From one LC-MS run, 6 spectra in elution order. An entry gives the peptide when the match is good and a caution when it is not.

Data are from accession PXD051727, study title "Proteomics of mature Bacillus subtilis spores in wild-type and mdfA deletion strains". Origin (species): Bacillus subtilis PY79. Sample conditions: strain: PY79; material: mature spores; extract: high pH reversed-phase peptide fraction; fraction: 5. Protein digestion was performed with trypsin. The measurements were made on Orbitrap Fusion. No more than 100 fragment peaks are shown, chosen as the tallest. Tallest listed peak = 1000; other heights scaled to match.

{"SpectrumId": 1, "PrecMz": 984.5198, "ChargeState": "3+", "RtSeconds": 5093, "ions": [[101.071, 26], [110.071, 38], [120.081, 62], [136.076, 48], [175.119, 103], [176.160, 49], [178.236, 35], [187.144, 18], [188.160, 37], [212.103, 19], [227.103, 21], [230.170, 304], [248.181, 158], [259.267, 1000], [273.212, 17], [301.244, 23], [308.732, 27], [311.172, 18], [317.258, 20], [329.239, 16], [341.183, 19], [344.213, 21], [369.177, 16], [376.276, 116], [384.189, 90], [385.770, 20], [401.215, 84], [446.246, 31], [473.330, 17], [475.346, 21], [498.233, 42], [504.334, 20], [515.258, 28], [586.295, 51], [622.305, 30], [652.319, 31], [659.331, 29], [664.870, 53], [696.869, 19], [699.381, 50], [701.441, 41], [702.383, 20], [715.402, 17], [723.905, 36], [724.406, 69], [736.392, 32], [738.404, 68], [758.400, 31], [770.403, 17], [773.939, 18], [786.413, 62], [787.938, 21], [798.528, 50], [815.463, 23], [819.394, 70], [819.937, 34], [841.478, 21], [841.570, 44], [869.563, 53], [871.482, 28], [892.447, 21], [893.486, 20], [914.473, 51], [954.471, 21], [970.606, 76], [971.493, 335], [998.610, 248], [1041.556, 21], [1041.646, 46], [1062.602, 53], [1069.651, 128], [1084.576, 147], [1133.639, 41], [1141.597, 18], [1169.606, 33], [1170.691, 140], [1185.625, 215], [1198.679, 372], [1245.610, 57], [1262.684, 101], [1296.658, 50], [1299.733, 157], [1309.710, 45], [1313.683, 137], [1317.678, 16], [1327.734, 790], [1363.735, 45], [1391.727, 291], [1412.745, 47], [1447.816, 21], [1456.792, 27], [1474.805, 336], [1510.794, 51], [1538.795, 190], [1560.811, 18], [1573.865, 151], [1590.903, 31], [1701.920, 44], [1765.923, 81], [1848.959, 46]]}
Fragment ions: 175.12: y1 +R | 401.22: y3 +PE | 515.26: y4 +N | 586.30: y5 +A | 699.38: y6 +L | 786.41: y7 +S | 914.47: y8 +Q | 971.49: y9 +G | 1084.58: y10 +L | 1185.63: y11 +T | 1313.68: y12 +Q | 1412.75: y13 +V | 1062.60: b5 | 1133.64: b6 +A | 1262.68: b7 +E | 1391.73: b8 +E | 1538.80: b9 +F | 1765.92: b11 +VQ | 384.19: y3-NH3 | 498.23: y4-NH3 | 954.47: y9-NH3 | 1296.66: y12-NH3 | 798.53: b3-CH4SO | 869.56: b4-CH4SO | 998.61: b5-CH4SO | 1198.68: b7-CH4SO | 1327.73: b8-CH4SO | 1474.81: b9-CH4SO | 1573.87: b10-CH4SO | 1701.92: b11-CH4SO | 1848.96: b12-H2O | 1363.74: a8 | 1510.79: a9 | 101.07: immonium Q | 120.08: immonium F | 230.17: cleaved tag
Interpretation: [TMT6plex]-M[Oxidation]K[TMT6plex]QAEAEEFVQTLGQSLANPER as its M+1 isotope
Confidence in the match: 99%
Other candidates: n/a
Mods: a TMT 6/10/11-plex tag on the N-terminus, oxidation on M1 and a TMT 6/10/11-plex tag on K2; Chemical formula: C121[13C]8H210N32[15N]2O42S; Observed mass: 2950.538 Da (M+1 peak)

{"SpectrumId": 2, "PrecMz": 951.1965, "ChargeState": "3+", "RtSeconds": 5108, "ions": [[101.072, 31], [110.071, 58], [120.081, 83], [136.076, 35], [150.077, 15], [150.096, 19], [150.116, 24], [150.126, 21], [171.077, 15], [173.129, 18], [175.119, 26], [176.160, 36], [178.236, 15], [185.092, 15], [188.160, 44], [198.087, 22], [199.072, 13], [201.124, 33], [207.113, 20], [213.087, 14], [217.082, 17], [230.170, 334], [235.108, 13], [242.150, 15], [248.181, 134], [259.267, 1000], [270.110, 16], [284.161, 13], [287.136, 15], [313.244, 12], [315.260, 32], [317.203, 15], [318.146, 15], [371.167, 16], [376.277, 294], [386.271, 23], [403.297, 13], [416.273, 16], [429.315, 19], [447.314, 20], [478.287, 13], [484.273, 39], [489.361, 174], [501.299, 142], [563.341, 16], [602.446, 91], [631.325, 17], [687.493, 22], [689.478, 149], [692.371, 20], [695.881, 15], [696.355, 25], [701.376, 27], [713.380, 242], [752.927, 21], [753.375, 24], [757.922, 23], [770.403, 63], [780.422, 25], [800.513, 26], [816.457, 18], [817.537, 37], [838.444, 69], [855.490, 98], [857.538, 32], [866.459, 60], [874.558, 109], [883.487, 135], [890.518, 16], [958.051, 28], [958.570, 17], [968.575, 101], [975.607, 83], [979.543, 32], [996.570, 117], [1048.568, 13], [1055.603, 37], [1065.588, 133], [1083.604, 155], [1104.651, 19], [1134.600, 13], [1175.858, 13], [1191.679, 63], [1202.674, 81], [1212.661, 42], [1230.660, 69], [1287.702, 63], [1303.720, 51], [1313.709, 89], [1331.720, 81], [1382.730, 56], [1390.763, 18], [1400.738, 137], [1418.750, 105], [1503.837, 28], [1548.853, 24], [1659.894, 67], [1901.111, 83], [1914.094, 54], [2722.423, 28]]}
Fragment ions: 376.28: y1 +K[TMT6plex] | 489.36: y2 +L | 602.45: y3 +L | 689.48: y4 +S | 817.54: y5 +Q | 874.56: y6 +G | 975.61: y7 +T | 1104.65: y8 +E | 1191.68: y9 +S | 386.27: b1 +[TMT6plex]-R | 501.30: b2 +D | 713.38: b4 +PD | 770.40: b5 +G | 883.49: b6 +L | 996.57: b7 +I | 1083.60: b8 +S | 1230.66: b9 +F | 1331.72: b10 +T | 1418.75: b11 +S | 1659.89: b13 +LQ | 800.51: y5-NH3 | 857.54: y6-NH3 | 484.27: b2-NH3 | 242.15: b2-H2O^2+ | 696.36: b4-NH3 | 753.38: b5-NH3 | 866.46: b6-NH3 | 979.54: b7-NH3 | 1065.59: b8-H2O | 1212.66: b9-H2O | 1313.71: b10-H2O | 1400.74: b11-H2O | 855.49: a6 | 968.58: a7 | 1055.60: a8 | 1202.67: a9 | 1303.72: a10 | 1390.76: a11 | 173.13: IS-CO internal | 185.09: DP-CO internal | 199.07: SE-H2O internal | 201.12: IS internal | 207.11: SF-CO internal | 213.09: DP internal | 217.08: SE internal | 235.11: SF internal | 270.11: PDG internal | 287.14: TGQ internal | 101.07: immonium Q | 120.08: immonium F | 230.17: cleaved tag
Interpretation: [TMT6plex]-RDPDGLISFTSLQSETGQSLLK[TMT6plex] as its M+1 isotope
Confidence in the match: 99%
Other candidates: n/a
Mods: a TMT 6/10/11-plex tag on the N-terminus and a TMT 6/10/11-plex tag on K22; Chemical formula: C119[13C]8H210N30[15N]2O41; Observed mass: 2850.568 Da (M+1 peak)

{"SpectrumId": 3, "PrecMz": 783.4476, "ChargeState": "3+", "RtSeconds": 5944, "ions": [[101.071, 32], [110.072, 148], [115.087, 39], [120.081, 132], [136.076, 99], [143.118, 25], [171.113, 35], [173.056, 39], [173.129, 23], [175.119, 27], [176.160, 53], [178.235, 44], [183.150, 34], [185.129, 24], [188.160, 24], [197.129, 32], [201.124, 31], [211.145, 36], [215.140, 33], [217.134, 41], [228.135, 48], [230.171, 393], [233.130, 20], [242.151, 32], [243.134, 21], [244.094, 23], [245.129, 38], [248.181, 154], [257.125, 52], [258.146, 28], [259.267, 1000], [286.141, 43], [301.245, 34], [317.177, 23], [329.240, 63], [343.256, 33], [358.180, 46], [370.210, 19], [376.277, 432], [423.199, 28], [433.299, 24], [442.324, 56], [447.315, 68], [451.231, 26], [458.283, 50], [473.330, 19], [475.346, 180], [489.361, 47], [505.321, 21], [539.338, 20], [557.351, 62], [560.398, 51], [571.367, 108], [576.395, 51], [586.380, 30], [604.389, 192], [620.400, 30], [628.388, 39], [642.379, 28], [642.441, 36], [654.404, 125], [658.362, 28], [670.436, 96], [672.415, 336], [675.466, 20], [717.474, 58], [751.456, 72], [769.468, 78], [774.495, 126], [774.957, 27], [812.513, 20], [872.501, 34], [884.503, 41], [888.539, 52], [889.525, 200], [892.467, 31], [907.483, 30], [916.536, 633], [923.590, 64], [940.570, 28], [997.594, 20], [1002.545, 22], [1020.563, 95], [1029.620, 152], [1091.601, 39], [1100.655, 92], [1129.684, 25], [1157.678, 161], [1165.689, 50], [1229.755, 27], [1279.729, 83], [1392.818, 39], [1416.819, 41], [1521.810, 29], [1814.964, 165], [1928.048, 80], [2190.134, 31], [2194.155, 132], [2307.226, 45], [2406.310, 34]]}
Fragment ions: 376.28: y1 +K[TMT6plex] | 475.35: y2 +V | 604.39: y3 +E | 717.47: y4 +I | 774.50: y5 +G | 889.53: y6 +D | 1020.56: y7 +M | 1091.60: y8 +A | 329.24: b1 +[TMT6plex]-V | 442.32: b2 +I | 571.37: b3 +E | 672.42: b4 +T | 769.47: b5 +P | 916.54: b6 +F | 1029.62: b7 +I | 1100.66: b8 +A | 1157.68: b9 +G | 586.38: y3-H2O | 872.50: y6-NH3 | 1002.55: y7-H2O | 654.40: b4-H2O | 751.46: b5-H2O | 301.25: a1 | 888.54: a6 | 1129.68: a9 | 143.12: VA-CO internal | 171.11: VA internal | 173.06: DG internal | 185.13: IA internal | 215.14: IE-CO internal | 217.13: PF-CO internal | 228.14: AGV internal | 242.15: IAG internal | 243.13: IE internal | 245.13: PF internal | 286.14: DGI internal | 120.08: immonium F | 230.17: cleaved tag
Interpretation: [TMT6plex]-VIETPFIAGVAMDGIEVK[TMT6plex] as its M+1 isotope
Confidence in the match: 99%
Other candidates: n/a
Mods: a TMT 6/10/11-plex tag on the N-terminus and a TMT 6/10/11-plex tag on K18; Chemical formula: C102[13C]8H181N21[15N]2O30S; Observed mass: 2347.321 Da (M+1 peak)

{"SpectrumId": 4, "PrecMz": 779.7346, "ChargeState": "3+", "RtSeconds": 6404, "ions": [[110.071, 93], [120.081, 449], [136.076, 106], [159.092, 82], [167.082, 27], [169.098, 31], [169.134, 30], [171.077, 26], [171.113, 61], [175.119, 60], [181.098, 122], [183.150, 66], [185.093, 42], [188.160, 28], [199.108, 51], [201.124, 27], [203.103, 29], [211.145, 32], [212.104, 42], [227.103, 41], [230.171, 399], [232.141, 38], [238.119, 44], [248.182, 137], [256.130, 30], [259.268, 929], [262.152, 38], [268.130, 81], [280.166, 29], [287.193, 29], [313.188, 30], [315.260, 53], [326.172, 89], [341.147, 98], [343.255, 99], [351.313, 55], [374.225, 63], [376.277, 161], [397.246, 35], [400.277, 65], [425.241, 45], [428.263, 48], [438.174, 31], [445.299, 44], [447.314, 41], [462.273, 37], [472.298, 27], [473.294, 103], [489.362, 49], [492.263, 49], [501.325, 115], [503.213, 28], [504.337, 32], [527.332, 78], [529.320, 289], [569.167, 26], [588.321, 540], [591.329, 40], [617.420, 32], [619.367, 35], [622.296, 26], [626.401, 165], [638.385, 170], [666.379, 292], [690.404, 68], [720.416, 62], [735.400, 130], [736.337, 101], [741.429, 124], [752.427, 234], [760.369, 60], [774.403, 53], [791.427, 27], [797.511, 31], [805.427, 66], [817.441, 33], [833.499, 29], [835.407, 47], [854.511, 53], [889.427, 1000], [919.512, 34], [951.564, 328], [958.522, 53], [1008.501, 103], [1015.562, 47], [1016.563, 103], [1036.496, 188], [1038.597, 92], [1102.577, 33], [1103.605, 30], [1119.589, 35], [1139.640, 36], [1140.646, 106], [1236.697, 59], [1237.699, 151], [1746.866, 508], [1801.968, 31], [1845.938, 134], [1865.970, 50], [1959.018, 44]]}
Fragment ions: 175.12: y1 +R | 232.14: y2 +G | 492.26: y4 +LM[Oxidation] | 591.33: y5 +V | 690.40: y6 +V | 805.43: y7 +D | 1015.56: y9 +PL | 287.19: b1 +[TMT6plex]-G | 374.23: b2 +S | 473.29: b3 +V | 588.32: b4 +D | 774.40: b5 +W | 889.43: b6 +D | 1036.50: b7 +F | 428.26: y4-CH4SO | 238.12: y4-NH3^2+ | 527.33: y5-CH4SO | 626.40: y6-CH4SO | 741.43: y7-CH4SO | 854.51: y8-CH4SO | 951.56: y9-CH4SO | 1038.60: y10-CH4SO | 1139.64: y11-CH4SO | 1236.70: y12-CH4SO | 445.30: a3 | 1008.50: a7 | 326.17: PLD internal | 425.24: PLDV internal | 120.08: immonium F | 159.09: immonium W | 230.17: cleaved tag | 1016.56: y9 M+1 | 1140.65: y11-CH4SO M+1 | 1237.70: y12-CH4SO M+1
Interpretation: [TMT6plex]-GSVDWDFPTSPLDVVLM[Oxidation]GR as its M+1 isotope
Confidence in the match: 99%
Other candidates: n/a
Mods: a TMT 6/10/11-plex tag on the N-terminus and oxidation on M17; Chemical formula: C102[13C]4H163N24[15N]O32S; Observed mass: 2336.182 Da (M+1 peak)

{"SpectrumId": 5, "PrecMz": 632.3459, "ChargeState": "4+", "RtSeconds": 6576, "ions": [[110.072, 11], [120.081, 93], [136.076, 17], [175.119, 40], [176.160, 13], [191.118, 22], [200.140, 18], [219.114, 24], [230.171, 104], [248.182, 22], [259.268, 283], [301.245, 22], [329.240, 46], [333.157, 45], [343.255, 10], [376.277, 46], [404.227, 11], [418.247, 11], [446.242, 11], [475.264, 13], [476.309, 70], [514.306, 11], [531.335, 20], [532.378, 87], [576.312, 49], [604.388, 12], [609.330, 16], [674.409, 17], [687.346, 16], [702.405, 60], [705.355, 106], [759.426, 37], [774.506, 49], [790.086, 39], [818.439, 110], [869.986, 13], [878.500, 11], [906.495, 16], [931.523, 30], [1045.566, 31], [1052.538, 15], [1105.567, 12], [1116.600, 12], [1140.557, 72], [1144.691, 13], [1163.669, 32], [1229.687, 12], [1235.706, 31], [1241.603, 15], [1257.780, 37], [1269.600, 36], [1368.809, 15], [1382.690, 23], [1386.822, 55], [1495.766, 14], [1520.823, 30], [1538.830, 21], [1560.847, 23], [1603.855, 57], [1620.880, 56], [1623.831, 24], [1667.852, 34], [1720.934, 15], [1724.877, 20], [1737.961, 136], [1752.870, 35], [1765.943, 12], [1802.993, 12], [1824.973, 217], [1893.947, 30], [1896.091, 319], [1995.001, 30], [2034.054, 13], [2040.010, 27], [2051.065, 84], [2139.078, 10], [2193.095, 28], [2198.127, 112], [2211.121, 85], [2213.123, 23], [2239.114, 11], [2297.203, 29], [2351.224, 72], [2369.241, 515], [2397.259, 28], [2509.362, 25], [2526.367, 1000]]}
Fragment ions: 175.12: y1 +R | 532.38: y2 +K[TMT6plex] | 774.51: y4 +LE | 1144.69: y7 +LQE | 1257.78: y8 +L | 1386.82: y9 +E | 1620.88: y11 +PD[Cation:Na] | 1824.97: y13 +GF | 2051.07: y15 +PE | 2198.13: y16 +F | 329.24: b1 +[TMT6plex]-V | 476.31: b2 +F | 702.41: b4 +PE | 759.43: b5 +G | 906.50: b6 +F | 1140.56: b8 +PD[Cation:Na] | 1269.60: b9 +E | 1382.69: b10 +L | 1495.77: b11 +L | 1623.83: b12 +Q | 1752.87: b13 +E | 1995.00: b15 +LE | 1368.81: y9-H2O | 1603.86: y11-NH3 | 2034.05: y15-NH3 | 301.25: a1 | 674.41: a4 | 878.50: a6 | 1241.60: a9 | 1724.88: a13 | 2526.37: prec | 120.08: immonium F | 230.17: cleaved tag
Interpretation: [TMT6plex]-VFPEGFPDELLQELEK[TMT6plex]R plus a sodium ion in place of a proton (+21.982 Da), site not determined
Confidence in the match: 90%
Other candidates: n/a
Observed mass: 2525.354 Da

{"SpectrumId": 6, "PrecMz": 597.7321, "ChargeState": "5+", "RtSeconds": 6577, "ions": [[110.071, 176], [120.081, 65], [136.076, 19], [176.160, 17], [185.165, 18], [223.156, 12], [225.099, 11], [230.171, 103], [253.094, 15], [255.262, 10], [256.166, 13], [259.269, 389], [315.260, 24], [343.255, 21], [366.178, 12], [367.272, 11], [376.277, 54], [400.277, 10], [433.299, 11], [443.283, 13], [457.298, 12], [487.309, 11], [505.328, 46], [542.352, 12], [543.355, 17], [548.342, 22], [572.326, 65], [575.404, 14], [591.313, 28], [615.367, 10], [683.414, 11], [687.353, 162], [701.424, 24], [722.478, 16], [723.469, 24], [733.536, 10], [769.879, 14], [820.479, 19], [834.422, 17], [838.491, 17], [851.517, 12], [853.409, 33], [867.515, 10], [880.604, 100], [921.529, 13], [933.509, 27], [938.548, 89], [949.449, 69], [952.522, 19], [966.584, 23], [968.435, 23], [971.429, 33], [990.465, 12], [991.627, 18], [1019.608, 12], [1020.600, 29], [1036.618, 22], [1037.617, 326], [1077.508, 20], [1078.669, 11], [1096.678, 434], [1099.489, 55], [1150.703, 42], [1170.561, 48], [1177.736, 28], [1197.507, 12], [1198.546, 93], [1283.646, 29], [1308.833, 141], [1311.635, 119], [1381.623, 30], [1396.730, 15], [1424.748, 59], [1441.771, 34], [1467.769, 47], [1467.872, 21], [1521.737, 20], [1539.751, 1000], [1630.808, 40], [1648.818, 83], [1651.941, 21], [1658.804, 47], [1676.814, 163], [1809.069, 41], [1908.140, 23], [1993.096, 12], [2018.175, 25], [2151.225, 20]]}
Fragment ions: none made
Interpretation: no confident match
Observed mass: 2983.624 Da